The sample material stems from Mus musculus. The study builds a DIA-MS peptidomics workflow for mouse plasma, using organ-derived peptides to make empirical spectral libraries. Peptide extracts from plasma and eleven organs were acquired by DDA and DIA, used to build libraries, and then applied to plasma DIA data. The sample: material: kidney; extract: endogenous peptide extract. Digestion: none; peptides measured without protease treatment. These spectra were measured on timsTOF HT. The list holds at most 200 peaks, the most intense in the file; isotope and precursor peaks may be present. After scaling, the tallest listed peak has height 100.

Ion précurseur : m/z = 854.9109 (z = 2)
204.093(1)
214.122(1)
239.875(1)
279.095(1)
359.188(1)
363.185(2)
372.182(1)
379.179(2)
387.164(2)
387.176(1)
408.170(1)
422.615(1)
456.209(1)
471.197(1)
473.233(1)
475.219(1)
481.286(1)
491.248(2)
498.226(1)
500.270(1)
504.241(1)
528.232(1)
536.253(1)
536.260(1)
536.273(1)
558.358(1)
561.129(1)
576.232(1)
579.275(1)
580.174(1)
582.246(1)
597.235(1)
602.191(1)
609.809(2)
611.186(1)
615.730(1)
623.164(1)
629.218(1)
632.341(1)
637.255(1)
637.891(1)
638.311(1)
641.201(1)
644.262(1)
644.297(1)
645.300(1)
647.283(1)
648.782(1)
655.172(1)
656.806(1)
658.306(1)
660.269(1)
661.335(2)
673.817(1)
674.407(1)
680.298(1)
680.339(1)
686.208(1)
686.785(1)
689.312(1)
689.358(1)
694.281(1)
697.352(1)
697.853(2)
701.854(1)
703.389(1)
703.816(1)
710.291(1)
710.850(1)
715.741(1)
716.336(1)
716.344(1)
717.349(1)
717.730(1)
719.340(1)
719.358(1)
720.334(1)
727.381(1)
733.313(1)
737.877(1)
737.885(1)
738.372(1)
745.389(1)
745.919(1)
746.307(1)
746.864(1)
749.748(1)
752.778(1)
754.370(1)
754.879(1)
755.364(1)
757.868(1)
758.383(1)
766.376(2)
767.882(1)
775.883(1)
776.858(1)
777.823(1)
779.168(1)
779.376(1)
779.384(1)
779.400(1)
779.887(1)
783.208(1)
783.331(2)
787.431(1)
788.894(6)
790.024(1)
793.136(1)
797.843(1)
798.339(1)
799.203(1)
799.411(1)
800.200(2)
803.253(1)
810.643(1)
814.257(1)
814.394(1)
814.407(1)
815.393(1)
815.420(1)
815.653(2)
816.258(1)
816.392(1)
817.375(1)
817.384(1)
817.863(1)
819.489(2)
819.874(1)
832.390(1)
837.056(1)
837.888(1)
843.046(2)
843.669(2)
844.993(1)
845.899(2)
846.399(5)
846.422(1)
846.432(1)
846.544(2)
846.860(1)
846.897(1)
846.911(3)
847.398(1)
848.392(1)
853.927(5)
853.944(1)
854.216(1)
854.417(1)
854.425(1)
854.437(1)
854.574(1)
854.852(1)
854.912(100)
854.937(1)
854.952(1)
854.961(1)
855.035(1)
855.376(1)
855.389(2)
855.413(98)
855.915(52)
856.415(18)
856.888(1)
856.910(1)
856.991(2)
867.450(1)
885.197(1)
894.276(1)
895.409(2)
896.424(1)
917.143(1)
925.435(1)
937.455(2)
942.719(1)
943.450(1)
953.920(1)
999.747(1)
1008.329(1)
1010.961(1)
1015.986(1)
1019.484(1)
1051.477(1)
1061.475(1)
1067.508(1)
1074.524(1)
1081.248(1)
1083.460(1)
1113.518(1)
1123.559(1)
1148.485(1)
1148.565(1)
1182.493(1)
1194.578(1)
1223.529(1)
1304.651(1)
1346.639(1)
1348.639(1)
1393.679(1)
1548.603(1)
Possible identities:
- SNNAKEAVEQFQKTD (very likely, 90%)
Modifications: none
Elemental formula: C71H113N21O28
Matched intensity: 28%
Measured neutral mass: 1707.807 Da
Order not fixed by the main ion series: S1-N2, A7-V8, T14-D15
Matched peaks: {"363.185": "y3", "491.248": "y4", "638.311": "y5", "766.376": "y6", "895.409": "y7", "1194.578": "y10", "697.352": "y12++", "754.370": "y13++", "387.164": "b4", "644.297": "b6", "814.407": "b8", "943.450": "b9", "536.260": "b10++", "1346.639": "b12", "673.817": "b12++", "737.877": "b13++", "473.233": "y4-H2O", "1304.651": "y11-H2O", "498.226": "b5-NH3", "925.435": "b9-H2O", "779.384": "b14-H2O++", "845.899": "precursor-H2O++", "846.399": "precursor-NH3++", "854.912": "precursor++", "738.372": "b13++ iso1", "779.887": "b14-H2O++ iso1"}